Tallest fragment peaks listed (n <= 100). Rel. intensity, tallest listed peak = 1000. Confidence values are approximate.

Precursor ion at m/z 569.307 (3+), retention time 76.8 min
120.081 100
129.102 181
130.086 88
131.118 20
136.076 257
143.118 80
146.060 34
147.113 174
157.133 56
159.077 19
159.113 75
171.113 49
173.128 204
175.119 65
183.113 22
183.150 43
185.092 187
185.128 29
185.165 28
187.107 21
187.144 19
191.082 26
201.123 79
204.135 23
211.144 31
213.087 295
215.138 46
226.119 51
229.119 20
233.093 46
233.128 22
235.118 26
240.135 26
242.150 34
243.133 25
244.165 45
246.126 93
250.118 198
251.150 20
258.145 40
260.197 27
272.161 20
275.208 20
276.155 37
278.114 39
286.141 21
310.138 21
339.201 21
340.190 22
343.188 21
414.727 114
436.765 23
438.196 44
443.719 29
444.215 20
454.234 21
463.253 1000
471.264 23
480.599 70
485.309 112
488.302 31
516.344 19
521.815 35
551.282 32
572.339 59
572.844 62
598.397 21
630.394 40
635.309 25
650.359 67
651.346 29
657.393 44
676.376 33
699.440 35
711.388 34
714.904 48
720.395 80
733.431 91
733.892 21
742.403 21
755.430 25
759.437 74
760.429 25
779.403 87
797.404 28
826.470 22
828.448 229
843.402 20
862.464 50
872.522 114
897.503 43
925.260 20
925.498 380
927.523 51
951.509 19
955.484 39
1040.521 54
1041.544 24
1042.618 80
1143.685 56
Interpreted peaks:
y1: 147.113
y2: 275.208
y4: 516.344
y5: 630.394
y6: 759.437
y7: 872.522
y7²⁺: 436.765
y9: 1042.618
y9²⁺: 521.815
y10: 1143.685
y10²⁺: 572.339
y12²⁺: 657.393
y13²⁺: 714.904
b2: 278.114
y1-H2O: 129.102
y1-NH3: 130.086
y6-NH3: 742.403
a2: 250.118
internal GLT: 272.161
internal DGL: 286.141
imm(Y): 136.076
y10²⁺+i: 572.844
Possible peptides:
1. NYDGLTGILENLQKK 99%
Modified residues: none
Elemental formula: C75H124N20O25
Calculated mass: 1704.9046 Da
Matched intensity: 24%
Cleavages seen: 10 of 14
Protein match: VWFA domain-containing protein (A0A8C4F4P2)
Position in protein: 319-333
Protein's organism: Dicentrarchus labrax
Residues the ladder does not order: N1-Y2, G4-L5, G7-I8, L12-Q13

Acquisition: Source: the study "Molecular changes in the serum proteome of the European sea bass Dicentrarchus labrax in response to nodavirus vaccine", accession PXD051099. This one is from Dicentrarchus labrax. Sample details: material: blood serum. Digest: trypsin. MS instrument: Orbitrap Exploris 480.